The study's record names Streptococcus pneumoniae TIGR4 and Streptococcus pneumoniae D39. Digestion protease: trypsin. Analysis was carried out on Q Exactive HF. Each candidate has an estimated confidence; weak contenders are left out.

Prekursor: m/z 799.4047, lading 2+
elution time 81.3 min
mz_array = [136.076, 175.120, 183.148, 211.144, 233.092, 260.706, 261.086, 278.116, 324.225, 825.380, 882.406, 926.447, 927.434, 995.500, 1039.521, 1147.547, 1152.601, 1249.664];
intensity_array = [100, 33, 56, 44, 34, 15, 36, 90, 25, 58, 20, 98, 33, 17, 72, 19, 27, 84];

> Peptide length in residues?
13 residues.

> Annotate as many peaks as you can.
  136.076 Imm-Y
  926.447 y7
  278.116 b2
  1249.664 y10
  1039.521 y8
  825.380 y6
  211.144 PI internal
  261.086 b2-NH3
  175.120 y1
  1152.601 y9

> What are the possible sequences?
  YNAPILTWYETAR (prob. 99%)

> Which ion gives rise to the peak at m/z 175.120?
Ion: y1. m/z: 175.120. Corresponds to the last residue (R), charge 1+.